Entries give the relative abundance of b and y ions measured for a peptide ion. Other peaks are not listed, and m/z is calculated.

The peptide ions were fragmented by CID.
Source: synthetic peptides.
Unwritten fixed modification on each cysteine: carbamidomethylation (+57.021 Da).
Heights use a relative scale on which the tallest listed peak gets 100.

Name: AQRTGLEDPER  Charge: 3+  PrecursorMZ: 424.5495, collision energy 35
175.119	5	y1
200.103	7	b2
201.111	27	y3++
258.624	14	y4++
304.162	8	y2
314.182	29	b6++
323.146	5	y5++
356.204	10	b3
378.704	43	b7++
379.688	3	y6++
401.214	75	y3
436.217	33	b8++
457.252	2	b4
458.722	4	y8++
514.273	9	b5
516.241	100	y4
536.773	37	y9++
549.265	2	b10++
600.802	10	y10++
627.357	25	b6
645.284	27	y5
756.400	5	b7
758.368	1	y6
871.427	3	b8

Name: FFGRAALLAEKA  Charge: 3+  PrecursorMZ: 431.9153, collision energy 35
209.618	2	y4++
218.150	2	y2
266.160	18	y5++
295.144	14	b2
322.703	5	y6++
325.674	5	b6++
347.193	11	y3
382.216	17	b7++
393.740	1	y8++
418.230	65	y4
438.758	4	b8++
474.277	4	b9++
500.301	100	y10++
508.267	3	b4
531.314	34	y5
538.798	3	b10++
573.835	27	y11++
579.304	2	b5
602.846	4	b11++
644.398	6	y6
650.341	7	b6
763.425	19	b7
876.509	2	b8

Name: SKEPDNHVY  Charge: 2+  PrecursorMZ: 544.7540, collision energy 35
182.081	3	y1
216.134	30	b2
281.150	8	y2
345.177	44	b3
404.683	21	b7++
418.208	4	y3
454.217	100	b8++
501.238	3	y8++
532.251	16	y4
557.257	14	b5
647.278	2	y5
671.299	2	b6
744.331	86	y6
808.358	21	b7
873.374	31	y7
907.427	3	b8

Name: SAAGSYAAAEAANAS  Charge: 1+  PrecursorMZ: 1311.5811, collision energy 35
633.284	1	y7
679.305	2	b8
704.321	2	y8
750.342	3	b9
775.358	2	y9
879.384	7	b10
950.421	11	b11
1021.458	14	b12
1082.475	4	y12
1135.501	16	b13
1153.512	3	y13
1206.539	100	b14

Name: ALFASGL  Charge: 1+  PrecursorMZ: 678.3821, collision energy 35
276.155	6	y3
332.197	39	b3
347.193	23	y4
403.234	59	b4
490.266	98	b5
494.261	61	y5
547.287	100	b6
607.345	3	y6

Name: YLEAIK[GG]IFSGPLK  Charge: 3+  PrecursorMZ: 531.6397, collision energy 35
277.155	14	b2
324.689	4	y6++
357.250	4	y3
381.231	3	y7++
406.197	4	b3
414.271	11	y4
416.732	2	b6++
473.274	2	b7++
477.234	9	b4
501.303	25	y5
502.300	24	y8++
546.808	1	b8++
558.842	5	y9++
590.318	20	b5
594.361	15	y10++
648.372	31	y6
658.882	100	y11++
715.424	16	y12++
761.456	13	y7
832.456	5	b6
945.540	3	b7

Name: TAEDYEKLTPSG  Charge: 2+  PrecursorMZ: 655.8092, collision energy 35
260.124	43	y3
302.135	3	b3
361.172	8	y4
417.162	3	b4
474.256	2	y5
526.251	2	b9++
569.767	7	y10++
574.777	5	b10++
580.225	7	b5
602.351	12	y6
618.293	8	b11++
709.268	6	b6
731.393	12	y7
837.362	3	b7
894.457	8	y8
950.447	15	b8
1009.484	9	y9
1051.494	100	b9
1138.526	8	y10

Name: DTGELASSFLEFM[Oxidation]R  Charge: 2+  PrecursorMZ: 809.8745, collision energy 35
322.154	8	y2
403.146	9	b4
469.223	42	y3
516.230	19	b5
587.267	39	b6
598.265	77	y4
608.805	2	y10++
673.326	2	y11++
674.299	19	b7
701.837	9	y12++
711.349	45	y5
752.361	2	y13++
761.331	15	b8
858.418	45	y6
908.400	15	b9
945.450	51	y7
1021.484	37	b10
1032.482	100	y8
1103.519	63	y9
1150.526	30	b11
1216.603	22	y10
1297.595	7	b12
1444.630	6	b13

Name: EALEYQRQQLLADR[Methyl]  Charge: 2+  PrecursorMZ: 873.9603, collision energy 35
304.162	2	y2
375.199	3	y3
429.246	2	y7++
443.214	2	b4
445.722	4	b7++
488.283	12	y4
571.325	3	y9++
573.781	2	b9++
601.367	9	y5
606.277	1	b5
630.323	4	b10++
652.857	61	y10++
686.865	5	b11++
717.378	2	y11++
722.383	2	b12++
729.425	11	y6
773.920	7	y12++
779.897	3	b13++
809.439	88	y13++
857.484	22	y7
890.437	11	b7
1018.495	5	b8
1146.554	7	b9
1259.638	6	b10
1372.722	16	b11
1443.759	8	b12
1558.786	100	b13

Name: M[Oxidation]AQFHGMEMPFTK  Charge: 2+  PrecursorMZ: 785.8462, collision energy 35
248.160	14	y2
344.647	3	b6++
347.138	14	b3
376.686	14	y6++
395.229	14	y3
410.167	6	b7++
442.206	6	y7++
474.689	14	b8++
492.282	92	y4
494.207	17	b4
539.246	28	y9++
540.209	14	b9++
588.735	25	b10++
612.781	28	y10++
623.322	89	y5
631.266	64	b5
662.270	8	b11++
676.810	22	y11++
688.287	11	b6
712.328	33	y12++
752.365	50	y6
819.328	8	b7
883.405	11	y7
940.427	89	y8
948.370	50	b8
1077.486	42	y9
1079.411	100	b9
1224.554	33	y10
1323.532	17	b11
1423.650	19	y12
1424.580	19	b12

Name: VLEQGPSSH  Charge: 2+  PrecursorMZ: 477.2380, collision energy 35
156.077	3	y1
213.160	50	b2
214.100	6	y4++
243.109	9	y2
330.141	3	y3
342.202	18	b3
371.162	30	y7++
427.194	43	y4
470.261	23	b4
484.215	40	y5
527.282	14	b5
612.274	34	y6
624.335	35	b6
711.367	4	b7
741.316	100	y7
798.399	1	b8
854.400	6	y8

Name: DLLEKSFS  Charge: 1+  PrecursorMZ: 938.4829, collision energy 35
342.202	17	b3
468.245	40	y4
471.245	52	b4
597.288	22	y5
599.340	20	b5
686.372	80	b6
710.372	19	y6
823.456	30	y7
833.440	100	b7

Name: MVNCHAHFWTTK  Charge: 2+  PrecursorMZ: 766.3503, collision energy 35
231.116	3	b2
248.160	5	y2
345.159	6	b3
349.208	17	y3
357.147	5	b6++
410.211	2	y6++
425.676	3	b7++
445.730	3	y7++
499.210	5	b8++
505.190	8	b4
514.259	10	y8++
535.287	44	y4
592.250	19	b9++
594.274	14	y9++
642.249	49	b5
651.296	100	y10++
682.356	48	y5
693.298	27	b11++
700.830	38	y11++
713.286	54	b6
819.415	57	y6
850.345	41	b7
890.452	59	y7
997.413	57	b8
1027.511	43	y8
1183.492	44	b9
1187.542	19	y9
1284.540	13	b10
1301.584	17	y10
1385.588	5	b11

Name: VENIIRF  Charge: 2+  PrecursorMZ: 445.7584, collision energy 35
166.086	31	y1
229.118	45	b2
322.187	21	y2
331.703	5	y5++
343.161	18	b3
363.219	61	b6++
396.224	3	y6++
435.271	50	y3
456.245	13	b4
548.355	13	y4
569.329	10	b5
662.398	100	y5
725.430	51	b6
791.441	6	y6